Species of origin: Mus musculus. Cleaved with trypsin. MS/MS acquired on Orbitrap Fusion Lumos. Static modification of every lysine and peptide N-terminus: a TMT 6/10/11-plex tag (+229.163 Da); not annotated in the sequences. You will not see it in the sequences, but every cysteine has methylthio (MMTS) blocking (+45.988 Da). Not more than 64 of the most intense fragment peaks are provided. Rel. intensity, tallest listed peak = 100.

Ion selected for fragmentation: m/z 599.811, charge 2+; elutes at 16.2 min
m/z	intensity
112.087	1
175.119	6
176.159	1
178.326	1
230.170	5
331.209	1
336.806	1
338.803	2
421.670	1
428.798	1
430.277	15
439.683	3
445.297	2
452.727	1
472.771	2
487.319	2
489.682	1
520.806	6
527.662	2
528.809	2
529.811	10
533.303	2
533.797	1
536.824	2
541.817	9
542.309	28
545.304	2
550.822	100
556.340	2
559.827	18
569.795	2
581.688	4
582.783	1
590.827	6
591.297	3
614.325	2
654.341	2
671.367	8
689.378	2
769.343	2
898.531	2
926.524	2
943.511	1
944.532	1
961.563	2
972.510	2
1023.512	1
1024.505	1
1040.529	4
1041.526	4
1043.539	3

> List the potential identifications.
TRS(+79.97)DVGVR (prob. 98%)

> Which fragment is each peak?
112.087: R-NH3 immonium
175.119: y1+
230.170: cleaved tag
331.209: y3+
430.277: y4+
487.319: b2+
545.304: y5+
550.822: precursor-H3PO4++
556.340: b3-H3PO4+
591.297: precursor-NH3++
614.325: y6-H3PO4+
671.367: b4-H3PO4+
769.343: b4+
926.524: b7-H3PO4+
1024.505: b7+

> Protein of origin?
Ras association domain-containing protein 2 (Rassf2, Q8BMS9), residues 143 to 150.

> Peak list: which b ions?
b2, b4 and b7.

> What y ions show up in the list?
y1, y3, y4 and y5.